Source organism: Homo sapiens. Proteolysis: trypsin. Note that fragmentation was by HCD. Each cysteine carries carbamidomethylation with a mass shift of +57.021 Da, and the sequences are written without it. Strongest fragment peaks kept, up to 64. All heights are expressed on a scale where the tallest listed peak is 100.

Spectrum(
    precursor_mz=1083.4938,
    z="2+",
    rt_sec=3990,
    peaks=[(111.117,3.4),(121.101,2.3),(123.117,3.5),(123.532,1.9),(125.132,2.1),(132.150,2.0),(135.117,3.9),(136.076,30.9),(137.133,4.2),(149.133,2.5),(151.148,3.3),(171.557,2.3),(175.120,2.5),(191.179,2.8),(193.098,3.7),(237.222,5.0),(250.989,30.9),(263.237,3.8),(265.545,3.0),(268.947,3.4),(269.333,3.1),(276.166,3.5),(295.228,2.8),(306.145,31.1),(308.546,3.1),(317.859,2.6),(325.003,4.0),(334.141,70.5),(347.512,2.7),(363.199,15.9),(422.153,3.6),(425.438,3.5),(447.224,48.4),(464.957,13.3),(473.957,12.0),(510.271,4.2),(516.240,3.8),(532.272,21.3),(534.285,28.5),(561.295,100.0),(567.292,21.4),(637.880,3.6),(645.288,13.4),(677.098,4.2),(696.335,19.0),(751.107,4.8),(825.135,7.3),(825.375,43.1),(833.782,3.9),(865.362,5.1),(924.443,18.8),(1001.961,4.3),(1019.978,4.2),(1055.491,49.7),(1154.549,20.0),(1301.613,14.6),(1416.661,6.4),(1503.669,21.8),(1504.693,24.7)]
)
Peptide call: (ac)-AGYLSESDFVMVEEGFSTR
Confidence: very strong
Other contenders: none close
Mods: acetylation on the N-terminus
Chemical formula: C95H140N22O34S
Monoisotopic mass: 2164.9623 Da
Matched intensity: 57%
Bonds covered: 15 of 18
Organism: Homo sapiens
Observed mass: 2164.973 Da
Peak annotations: 136.076: immonium Y, 175.120: y1, 276.166: y2, 306.145: a3, 334.141: b3, 363.199: y3, 447.224: b4, 510.271: y4, 516.240: b5-H2O, 567.292: y5, 645.288: b6-H2O, 696.335: y6, 825.375: y7, 865.362: b8, 924.443: y8, 1055.491: y9, 1154.549: y10, 1301.613: y11, 1416.661: y12, 1503.669: y13